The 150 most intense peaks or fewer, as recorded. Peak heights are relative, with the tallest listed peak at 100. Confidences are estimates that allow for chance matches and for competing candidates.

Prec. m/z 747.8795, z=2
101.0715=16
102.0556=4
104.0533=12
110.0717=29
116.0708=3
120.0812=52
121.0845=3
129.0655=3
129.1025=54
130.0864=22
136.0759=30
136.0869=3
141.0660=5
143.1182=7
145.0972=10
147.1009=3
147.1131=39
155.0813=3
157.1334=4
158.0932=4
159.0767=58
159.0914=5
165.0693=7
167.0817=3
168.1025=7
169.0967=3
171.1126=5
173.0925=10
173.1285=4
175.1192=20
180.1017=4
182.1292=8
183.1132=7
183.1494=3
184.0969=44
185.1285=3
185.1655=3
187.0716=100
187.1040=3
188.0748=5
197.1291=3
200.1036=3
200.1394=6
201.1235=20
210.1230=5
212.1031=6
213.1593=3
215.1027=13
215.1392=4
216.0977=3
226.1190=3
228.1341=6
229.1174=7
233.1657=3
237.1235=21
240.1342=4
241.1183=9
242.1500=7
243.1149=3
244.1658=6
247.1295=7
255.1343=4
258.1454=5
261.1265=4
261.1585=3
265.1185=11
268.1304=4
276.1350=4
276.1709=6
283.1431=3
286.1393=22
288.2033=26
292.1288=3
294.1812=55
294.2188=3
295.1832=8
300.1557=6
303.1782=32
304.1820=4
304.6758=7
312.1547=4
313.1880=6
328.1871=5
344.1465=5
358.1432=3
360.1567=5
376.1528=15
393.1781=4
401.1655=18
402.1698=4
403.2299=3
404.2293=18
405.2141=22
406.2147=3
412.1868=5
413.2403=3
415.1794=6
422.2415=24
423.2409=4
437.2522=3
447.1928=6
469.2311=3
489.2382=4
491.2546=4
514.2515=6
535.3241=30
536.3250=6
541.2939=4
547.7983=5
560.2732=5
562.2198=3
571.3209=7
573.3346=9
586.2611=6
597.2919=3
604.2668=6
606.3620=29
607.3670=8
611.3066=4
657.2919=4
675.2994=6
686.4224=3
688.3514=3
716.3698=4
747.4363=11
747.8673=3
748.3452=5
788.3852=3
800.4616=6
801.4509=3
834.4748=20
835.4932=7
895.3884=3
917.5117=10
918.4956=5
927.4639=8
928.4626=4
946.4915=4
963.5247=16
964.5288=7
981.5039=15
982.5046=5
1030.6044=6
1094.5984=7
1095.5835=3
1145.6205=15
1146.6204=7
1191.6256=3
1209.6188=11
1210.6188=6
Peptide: DAVDLM[Oxidation]K[Succinyl]ALQFK
Reliability: 99%
PTMs: oxidation on M6 and succinylation on K7
Monoisotopic mass: 1493.7436 Da
Matched intensity: 59%
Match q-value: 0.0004
Source protein: Serine hydrolase BPHL (Bphl, Q8R164)
Protein positions: 120-131
Assigned peaks:
101.0715	imm. Q
104.0533	imm. M
120.0812	imm. F
121.0845	imm. F 13C
129.1025	y1-H2O
130.0864	y1-NH3
143.1182	internal AV-CO
147.1131	y1
157.1334	internal AL-CO
159.0767	a2
171.1126	internal AV
185.1285	internal AL
187.0716	b2
188.0748	b2 13C
201.1235	internal DL-CO
215.1027	internal VD
229.1174	internal DL
242.1500	internal LQ
258.1454	a3
261.1265	internal LM[Oxidation]
268.1304	b3-H2O
276.1350	internal QF
276.1709	y2-H2O
286.1393	b3
294.1812	y2
295.1832	y2 13C
300.1557	internal K[Succinyl]A
313.1880	internal ALQ
328.1871	internal VDL
376.1528	internal M[Oxidation]K[Succinyl]
401.1655	b4
402.1698	b4 13C
404.2293	y3-H2O
405.2141	y3-NH3
406.2147	y3-NH3 13C
413.2403	internal K[Succinyl]AL
422.2415	y3
423.2409	y3 13C
447.1928	internal M[Oxidation]K[Succinyl]A
489.2382	internal LM[Oxidation]K[Succinyl]
491.2546	y7^2
514.2515	b5
535.3241	y4
536.3250	y4 13C
547.7983	y8^2
560.2732	internal LM[Oxidation]K[Succinyl]A
597.2919	b6-CH4SO
604.2668	internal DLM[Oxidation]K[Succinyl]
606.3620	y5
607.3670	y5 13C
834.4748	y6
917.5117	y7-CH4SO
981.5039	y7
982.5046	y7 13C
1094.5984	y8
1145.6205	y9-CH4SO
1146.6204	y9-CH4SO 13C
1209.6188	y9
1210.6188	y9 13C

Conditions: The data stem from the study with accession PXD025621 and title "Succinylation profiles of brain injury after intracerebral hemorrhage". Sample source (organism): Mus musculus. Sample details: strain: C57BL/6; material: brain tissue; treatment: sham (saline injection); time: 3 days after surgery; extract: succinyllysine-enriched peptides. Protease: trypsin. Measured on Q Exactive HF (HCD).